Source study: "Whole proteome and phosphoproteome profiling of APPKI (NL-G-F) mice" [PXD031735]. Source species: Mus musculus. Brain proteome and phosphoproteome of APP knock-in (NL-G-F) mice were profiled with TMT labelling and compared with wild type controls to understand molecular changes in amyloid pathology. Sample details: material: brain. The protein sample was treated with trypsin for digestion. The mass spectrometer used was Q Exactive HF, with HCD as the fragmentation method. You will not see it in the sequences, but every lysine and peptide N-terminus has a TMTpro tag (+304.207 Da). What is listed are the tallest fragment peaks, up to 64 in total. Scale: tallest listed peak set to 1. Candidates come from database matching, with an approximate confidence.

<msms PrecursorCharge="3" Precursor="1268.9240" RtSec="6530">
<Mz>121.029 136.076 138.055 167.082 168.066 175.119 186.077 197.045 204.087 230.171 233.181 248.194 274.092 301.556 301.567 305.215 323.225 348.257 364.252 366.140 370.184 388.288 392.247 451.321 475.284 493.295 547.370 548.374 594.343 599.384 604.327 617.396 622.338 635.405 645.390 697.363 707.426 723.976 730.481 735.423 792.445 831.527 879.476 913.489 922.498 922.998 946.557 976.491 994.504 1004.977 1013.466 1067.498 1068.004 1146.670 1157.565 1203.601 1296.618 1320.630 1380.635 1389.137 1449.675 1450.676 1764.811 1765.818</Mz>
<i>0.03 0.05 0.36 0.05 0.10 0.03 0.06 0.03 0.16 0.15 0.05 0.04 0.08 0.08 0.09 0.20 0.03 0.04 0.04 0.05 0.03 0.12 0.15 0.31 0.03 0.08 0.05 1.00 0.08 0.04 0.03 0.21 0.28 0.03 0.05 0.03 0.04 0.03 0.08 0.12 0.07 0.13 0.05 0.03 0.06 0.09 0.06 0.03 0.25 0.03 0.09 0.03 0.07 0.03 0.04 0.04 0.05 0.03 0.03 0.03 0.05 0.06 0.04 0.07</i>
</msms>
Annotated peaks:
  548.374 y2
  451.321 y1
  622.338 b3
  994.504 b7
  617.396 y3-98
  305.215 tag ion
  392.247 b1
  831.527 y5-98
  735.423 b4
  594.343 a3
  493.295 b2
  730.481 y4-98
  1068.004 b17-98(2+) iso1
  1765.818 b13 iso1
  792.445 b5
  946.557 y6-98
  1450.676 b10 iso1
  1449.675 b10
  136.076 imm Y
  879.476 b6
  707.426 a4
  1157.565 b8
  364.252 a1
  1764.811 b13
  475.284 b2-18
  1067.498 b17-98(2+)
  1146.670 y8-98
  1320.630 b9
  604.327 b3-18
  976.491 b7-18
  1389.137 b23-98(2+)
  697.363 y3-18
Candidate peptides:
1) STELGSDYYELSDSRGS[Phospho]AQESLDTIS[Phospho]PK isolated at M+1 [uncertain]
2) STELGSDYYELSDS[Phospho]RGSAQESLDTIS[Phospho]PK isolated at M+1 [uncertain]
3) STELGSDYYELS[Phospho]DSRGSAQESLDTIS[Phospho]PK isolated at M+1 [outside chance]
The doubt is over which residue is modified.
Protein: Microtubule-associated protein 2 (Map2, P20357)
Residues: 583-610
Species: Mus musculus
Neutral mass: 3803.750 Da (M+1 peak)